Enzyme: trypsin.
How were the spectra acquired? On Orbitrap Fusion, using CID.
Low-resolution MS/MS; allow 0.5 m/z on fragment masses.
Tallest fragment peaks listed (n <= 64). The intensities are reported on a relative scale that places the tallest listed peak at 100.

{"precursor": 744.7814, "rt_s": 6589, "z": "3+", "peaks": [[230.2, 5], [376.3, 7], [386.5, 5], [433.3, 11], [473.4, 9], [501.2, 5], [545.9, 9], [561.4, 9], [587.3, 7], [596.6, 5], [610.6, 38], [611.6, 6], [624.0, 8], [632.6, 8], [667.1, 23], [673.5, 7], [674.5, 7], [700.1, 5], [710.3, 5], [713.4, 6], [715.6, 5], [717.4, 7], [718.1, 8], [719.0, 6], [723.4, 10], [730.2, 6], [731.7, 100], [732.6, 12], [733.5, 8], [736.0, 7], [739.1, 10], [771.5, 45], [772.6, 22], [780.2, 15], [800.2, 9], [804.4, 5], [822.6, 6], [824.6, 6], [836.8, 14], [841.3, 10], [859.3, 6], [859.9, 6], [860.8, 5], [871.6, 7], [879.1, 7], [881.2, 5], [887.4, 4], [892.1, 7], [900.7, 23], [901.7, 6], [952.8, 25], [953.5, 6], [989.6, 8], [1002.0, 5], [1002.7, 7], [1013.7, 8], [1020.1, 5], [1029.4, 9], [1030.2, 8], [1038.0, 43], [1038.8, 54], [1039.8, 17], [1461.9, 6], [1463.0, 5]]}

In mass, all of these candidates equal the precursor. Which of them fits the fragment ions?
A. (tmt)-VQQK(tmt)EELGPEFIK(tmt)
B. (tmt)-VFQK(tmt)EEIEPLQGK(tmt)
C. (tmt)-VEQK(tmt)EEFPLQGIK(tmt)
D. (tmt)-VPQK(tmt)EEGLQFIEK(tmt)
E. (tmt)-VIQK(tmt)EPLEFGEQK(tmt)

Option B, (tmt)-VFQK(tmt)EEIEPLQGK(tmt).

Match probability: 99%
Fragment matches:
376.3  y_1
433.3  y_2
561.4  y_3
674.5  y_4
771.5  y_5
386.5  y_5^2
1013.7  y_7
879.1  y_11^2
952.8  y_12^2
545.9  b_5^2
610.6  b_6^2
667.1  b_7^2
1461.9  b_8
731.7  b_8^2
780.2  b_9^2
836.8  b_10^2
587.3  b_3-NH3
900.7  b_11^2 or y_6
739.1  parent-H2O^3
772.6  y_5 isotope
1463.0  b_8 isotope